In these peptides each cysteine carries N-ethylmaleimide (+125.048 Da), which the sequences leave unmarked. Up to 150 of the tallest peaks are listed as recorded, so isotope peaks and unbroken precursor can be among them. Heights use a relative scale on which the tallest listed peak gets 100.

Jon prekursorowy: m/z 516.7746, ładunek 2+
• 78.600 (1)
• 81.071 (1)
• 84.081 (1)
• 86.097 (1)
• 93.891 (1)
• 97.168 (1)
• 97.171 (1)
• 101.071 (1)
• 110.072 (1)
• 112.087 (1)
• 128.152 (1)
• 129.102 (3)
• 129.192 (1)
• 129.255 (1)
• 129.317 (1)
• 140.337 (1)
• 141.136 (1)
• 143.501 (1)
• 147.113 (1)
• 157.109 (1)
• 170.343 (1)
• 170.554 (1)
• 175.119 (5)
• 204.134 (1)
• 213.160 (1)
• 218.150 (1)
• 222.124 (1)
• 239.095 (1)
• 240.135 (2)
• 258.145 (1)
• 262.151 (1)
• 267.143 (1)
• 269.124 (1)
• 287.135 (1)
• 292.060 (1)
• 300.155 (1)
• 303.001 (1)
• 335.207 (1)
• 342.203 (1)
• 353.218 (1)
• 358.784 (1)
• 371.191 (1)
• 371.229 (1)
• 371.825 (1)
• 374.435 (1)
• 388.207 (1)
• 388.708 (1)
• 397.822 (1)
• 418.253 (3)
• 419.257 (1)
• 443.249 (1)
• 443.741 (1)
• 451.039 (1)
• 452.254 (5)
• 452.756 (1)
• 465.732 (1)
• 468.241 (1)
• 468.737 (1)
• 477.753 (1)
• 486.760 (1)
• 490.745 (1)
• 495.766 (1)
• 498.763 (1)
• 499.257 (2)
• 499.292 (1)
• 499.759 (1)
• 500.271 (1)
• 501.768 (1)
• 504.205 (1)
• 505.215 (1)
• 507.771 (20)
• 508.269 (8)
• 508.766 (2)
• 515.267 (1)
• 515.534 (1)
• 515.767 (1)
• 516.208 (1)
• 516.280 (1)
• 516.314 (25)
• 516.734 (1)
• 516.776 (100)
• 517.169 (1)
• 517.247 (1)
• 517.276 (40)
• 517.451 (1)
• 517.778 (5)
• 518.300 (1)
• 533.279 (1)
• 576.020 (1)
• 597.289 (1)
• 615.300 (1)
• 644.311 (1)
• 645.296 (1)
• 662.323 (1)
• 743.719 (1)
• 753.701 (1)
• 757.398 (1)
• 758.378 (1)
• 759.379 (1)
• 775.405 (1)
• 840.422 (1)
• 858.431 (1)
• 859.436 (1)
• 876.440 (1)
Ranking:
1) EKLEDSRR | 0.99
Formula: C41H73N15O16
Calculated mass: 1031.5360 Da
Precursor mass error: -1.3 ppm
Matched intensity: 79%
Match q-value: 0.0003
Neutral mass: 1031.535 Da
Fragment ions: 84.081: imm. K-NH3, 86.097: imm. L/I, 112.087: imm. R-NH3, 157.109: y1-H2O, 175.119: y1, 240.135: b2-H2O, 258.145: b2, 267.143: y4(2+), 353.218: b3-H2O, 371.229: b3, 388.207: y6(2+), 388.708: y6(2+) iso1, 418.253: y3, 419.257: y3 iso1, 443.249: y7-H2O(2+), 443.741: y7-NH3(2+), 452.254: y7(2+), 452.756: y7(2+) iso1, 500.271: b4, 507.771: parent-H2O(2+), 508.269: parent-H2O(2+) iso1, 515.267: y4-H2O, 516.776: parent(2+), 517.276: parent(2+) iso1, 517.778: parent(2+) iso2, 533.279: y4, 597.289: b5-H2O, 615.300: b5, 644.311: y5-H2O, 645.296: y5-NH3, 662.323: y5, 757.398: y6-H2O, 758.378: y6-NH3, 759.379: y6-NH3 iso1, 775.405: y6, 840.422: b7-H2O, 858.431: b7, 859.436: b7 iso1

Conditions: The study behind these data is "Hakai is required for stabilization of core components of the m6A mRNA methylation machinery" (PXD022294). Sample organism: Drosophila melanogaster. Proteins were subjected to digestion with trypsin. Acquisition: HCD on Q Exactive Plus.